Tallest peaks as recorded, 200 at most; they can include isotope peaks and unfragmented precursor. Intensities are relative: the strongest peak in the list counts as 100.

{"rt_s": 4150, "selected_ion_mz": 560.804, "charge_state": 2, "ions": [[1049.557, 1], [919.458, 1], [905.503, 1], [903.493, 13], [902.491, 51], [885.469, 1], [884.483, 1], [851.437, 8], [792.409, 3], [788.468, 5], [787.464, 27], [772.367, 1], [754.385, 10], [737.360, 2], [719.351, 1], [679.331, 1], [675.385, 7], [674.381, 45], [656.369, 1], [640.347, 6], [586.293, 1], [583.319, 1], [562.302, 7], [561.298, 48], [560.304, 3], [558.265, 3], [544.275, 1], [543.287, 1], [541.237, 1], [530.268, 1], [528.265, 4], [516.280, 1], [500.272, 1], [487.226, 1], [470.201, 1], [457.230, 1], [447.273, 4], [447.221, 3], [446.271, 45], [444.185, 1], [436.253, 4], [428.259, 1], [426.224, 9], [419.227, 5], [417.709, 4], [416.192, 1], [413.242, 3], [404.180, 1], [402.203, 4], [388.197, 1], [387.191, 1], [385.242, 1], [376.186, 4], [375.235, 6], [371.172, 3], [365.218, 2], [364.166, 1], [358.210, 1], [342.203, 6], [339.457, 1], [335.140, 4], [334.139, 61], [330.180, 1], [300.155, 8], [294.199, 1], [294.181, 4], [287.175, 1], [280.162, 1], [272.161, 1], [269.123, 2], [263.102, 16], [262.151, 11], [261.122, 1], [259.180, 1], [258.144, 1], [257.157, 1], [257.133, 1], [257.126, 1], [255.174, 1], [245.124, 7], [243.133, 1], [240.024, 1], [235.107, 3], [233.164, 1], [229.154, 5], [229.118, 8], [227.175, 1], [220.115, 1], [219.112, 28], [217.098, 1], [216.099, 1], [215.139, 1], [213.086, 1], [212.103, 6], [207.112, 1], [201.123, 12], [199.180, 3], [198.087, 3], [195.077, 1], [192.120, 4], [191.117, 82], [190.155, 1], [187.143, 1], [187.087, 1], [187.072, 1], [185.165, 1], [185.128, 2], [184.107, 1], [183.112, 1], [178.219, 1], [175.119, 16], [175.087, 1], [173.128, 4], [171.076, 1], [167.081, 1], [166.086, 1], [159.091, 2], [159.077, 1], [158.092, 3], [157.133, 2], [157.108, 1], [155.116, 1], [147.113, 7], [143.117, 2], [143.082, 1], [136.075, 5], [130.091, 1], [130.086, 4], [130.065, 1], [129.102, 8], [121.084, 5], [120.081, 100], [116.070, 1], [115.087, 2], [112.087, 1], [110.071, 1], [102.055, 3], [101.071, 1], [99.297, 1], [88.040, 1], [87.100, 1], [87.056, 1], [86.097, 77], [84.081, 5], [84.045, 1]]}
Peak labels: y1+ (175.119) | y2+ (262.151) | y3+ (375.235) | y4+ (446.271) | y6+ (674.381) | y7+ (787.464) | y8+ (902.491) | y9+ (1049.557) | b2+ (219.112) | b3+ (334.139) | b4+ (447.221) | y1-H2O+ (157.108) | y1-NH3+ (158.092) | y2-NH3+ (245.124) | y3-NH3+ (358.210) | y4-H2O+ (428.259) | y5-H2O+ (543.287) | y5-NH3+ (544.275) | y6-H2O+ (656.369) | y8-H2O+ (884.483) | y8-NH3+ (885.469) | y9-H2O++ (516.280) | a2+ (191.117) | a4+ (419.227) | int AI-CO (157.133) | int DA-CO (159.077) | int IS-CO (173.128) | int IS-H2O (183.112) | int AI (185.128) | int DA (187.072) | int LL-CO (199.180) | int IS (201.123) | int LL (227.175) | int DL (229.118) | int FD-CO (235.107) | int FD (263.102) | int AIS (272.161) | int LDA (300.155) | int DLL (342.203) | int FDL (376.186) | int LLDA (413.242) | int DLLD (457.230) | Imm-L/I (86.097) | Imm-D (88.040) | Imm-R-NH3 (112.087) | Imm-F (120.081) | Imm-L/I isotope (87.100) | Imm-F isotope (121.084) | a2+ isotope (192.120) | b2+ isotope (220.115) | b3+ isotope (335.140) | y4+ isotope (447.273) | y6+ isotope (675.385) | y7+ isotope (788.468) | y8+ isotope (903.493)
Peptide candidates:
- AFDLLDAISR (very strong, 99%)
Bonds covered: 8 of 9
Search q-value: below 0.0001
Protein: Uncharacterized protein (PHATRDRAFT_48245, B7G6H1)
Position in protein: 919-928
Organism: Phaeodactylum tricornutum
Residues whose order the peaks leave open: L5-D6

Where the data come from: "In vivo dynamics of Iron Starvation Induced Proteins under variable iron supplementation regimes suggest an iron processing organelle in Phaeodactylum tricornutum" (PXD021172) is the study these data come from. Species: Phaeodactylum tricornutum. Experimental condition: material: cells. Protease for the digest: trypsin. Acquired on Q Exactive Plus.